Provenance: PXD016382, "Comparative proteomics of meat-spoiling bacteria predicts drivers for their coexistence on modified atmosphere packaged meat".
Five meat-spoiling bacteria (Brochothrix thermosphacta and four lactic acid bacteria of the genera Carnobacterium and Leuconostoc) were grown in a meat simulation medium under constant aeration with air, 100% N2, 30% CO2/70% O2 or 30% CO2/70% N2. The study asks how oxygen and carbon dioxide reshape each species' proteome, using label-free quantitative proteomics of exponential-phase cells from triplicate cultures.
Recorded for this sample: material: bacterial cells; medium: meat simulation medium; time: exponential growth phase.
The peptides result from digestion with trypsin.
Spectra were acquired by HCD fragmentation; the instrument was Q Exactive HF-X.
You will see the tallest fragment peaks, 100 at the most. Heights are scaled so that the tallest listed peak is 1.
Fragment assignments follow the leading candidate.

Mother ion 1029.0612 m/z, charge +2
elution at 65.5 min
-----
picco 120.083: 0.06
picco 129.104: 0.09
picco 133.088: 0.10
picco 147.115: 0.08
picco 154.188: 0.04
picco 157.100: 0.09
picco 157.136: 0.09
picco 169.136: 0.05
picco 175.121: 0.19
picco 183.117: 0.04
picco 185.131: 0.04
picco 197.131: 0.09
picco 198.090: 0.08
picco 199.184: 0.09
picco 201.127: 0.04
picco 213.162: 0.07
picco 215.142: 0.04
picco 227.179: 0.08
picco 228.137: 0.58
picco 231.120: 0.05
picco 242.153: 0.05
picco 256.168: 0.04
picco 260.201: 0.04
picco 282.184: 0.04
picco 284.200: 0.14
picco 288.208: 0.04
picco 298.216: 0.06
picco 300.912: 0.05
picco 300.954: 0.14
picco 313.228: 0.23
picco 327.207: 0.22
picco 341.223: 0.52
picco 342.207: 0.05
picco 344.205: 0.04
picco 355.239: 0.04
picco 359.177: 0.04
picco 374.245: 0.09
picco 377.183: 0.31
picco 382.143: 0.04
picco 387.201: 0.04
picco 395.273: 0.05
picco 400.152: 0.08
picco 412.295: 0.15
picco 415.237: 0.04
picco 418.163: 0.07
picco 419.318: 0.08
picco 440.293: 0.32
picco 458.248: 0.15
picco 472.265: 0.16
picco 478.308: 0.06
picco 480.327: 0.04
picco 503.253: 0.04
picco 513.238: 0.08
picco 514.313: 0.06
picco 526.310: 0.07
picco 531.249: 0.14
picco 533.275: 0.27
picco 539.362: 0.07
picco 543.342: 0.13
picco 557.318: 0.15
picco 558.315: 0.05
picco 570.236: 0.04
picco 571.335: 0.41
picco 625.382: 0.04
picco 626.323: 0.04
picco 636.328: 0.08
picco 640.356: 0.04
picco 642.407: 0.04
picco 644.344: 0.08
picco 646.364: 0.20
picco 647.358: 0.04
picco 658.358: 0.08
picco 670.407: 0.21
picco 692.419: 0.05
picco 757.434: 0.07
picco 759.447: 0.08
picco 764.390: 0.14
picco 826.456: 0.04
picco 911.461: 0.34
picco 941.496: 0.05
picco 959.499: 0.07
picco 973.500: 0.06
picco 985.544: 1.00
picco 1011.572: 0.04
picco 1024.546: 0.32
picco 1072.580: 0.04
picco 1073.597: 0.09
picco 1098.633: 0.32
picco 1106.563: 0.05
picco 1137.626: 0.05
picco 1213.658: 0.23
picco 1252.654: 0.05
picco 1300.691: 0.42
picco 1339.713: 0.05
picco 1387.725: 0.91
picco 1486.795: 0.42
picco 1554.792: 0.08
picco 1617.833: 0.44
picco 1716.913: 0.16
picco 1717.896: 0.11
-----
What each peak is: y1 +R 175.121 | y3 +SD 377.183 | y5 +GV 533.275 | y6 +L 646.364 | y7 +I 759.447 | y9 +PE 985.544 | y10 +L 1098.633 | y11 +D 1213.658 | y12 +S 1300.691 | y13 +S 1387.725 | y14 +V 1486.795 | y15 +M 1617.833 | y16 +V 1716.913 | b2 +GV 157.100 | b3 +A 228.137 | b4 +I 341.223 | b5 +V 440.293 | b6 +M 571.335 | b7 +V 670.407 | b8 +S 757.434 | b10 +SD 959.499 | b11 +L 1072.580 | b9-18 826.456 | b10-18 941.496 | a2 129.104 | a4 313.228 | a5 412.295 | a6 543.342 | a7 642.407 | internal-AI-28 157.136 | internal-AI 185.131 | internal-IL-28 199.184 | internal-IV 213.162 | internal-IL 227.179 | internal-VM 231.120 | internal-VAI 284.200 | internal-IVM 344.205
Top hit: GVAIVMVSSDLPEILGVSDR
Conf.: 99%
Share of listed intensity explained: 64%
Cleavages seen: 15 of 19